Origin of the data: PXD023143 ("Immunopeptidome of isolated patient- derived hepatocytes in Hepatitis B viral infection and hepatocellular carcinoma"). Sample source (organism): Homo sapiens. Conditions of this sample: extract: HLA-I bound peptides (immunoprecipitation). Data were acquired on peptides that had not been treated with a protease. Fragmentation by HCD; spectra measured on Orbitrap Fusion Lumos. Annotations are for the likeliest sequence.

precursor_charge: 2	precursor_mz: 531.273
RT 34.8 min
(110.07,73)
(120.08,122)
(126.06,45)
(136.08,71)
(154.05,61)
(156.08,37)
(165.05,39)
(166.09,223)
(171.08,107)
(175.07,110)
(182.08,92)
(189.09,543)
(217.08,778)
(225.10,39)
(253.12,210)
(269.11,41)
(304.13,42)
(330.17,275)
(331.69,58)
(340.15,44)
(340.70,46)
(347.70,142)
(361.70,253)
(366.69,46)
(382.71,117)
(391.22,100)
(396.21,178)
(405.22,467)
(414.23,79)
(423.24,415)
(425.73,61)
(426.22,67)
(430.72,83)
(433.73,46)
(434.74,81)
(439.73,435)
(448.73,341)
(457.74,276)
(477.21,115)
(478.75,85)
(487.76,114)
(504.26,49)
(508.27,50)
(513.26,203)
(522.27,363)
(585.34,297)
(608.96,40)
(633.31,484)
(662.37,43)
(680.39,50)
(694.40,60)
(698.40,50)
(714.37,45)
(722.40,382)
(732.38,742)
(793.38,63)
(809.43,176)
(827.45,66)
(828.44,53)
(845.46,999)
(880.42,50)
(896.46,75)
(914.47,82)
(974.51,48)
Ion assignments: y1 166.09 | y2 253.12 | y3 340.15 | y4 477.21 | y5 633.31 | y6 732.38 | y6 2+ 366.69 | y7 845.46 | y7 2+ 423.24 | y8 974.51 | y8 2+ 487.76 | b2 217.08 | b3 330.17 | b5 585.34 | b6 722.40 | b6 2+ 361.70 | b7 809.43 | b7 2+ 405.22 | b8 896.46 | b8 2+ 448.73 | y6-H2O 714.37 | y7-H2O 827.45 | y7-NH3 828.44 | y7-H2O 2+ 414.23 | y8-H2O 2+ 478.75 | b7-H2O 2+ 396.21 | b8-H2O 2+ 439.73 | a2 189.09 | a6 694.40 | parent-H2O 2+ 522.27 | internal SS 175.07 | internal HS 225.10 | immonium H 110.07 | immonium F 120.08
Likeliest peptide: SELVRHSSF
Confidence: very strong
Modified residues: none | Molecular formula: C46H72N14O15 | Theoretical neutral mass: 1060.5302 Da | Cleavages seen: 8 of 8 | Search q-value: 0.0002 | Source protein: Retinol dehydrogenase 11 (RDH11, Q8TC12) | Position in protein: 237-245 | Species: Homo sapiens | Neutral mass: 1060.531 Da | Residues the ladder does not order: none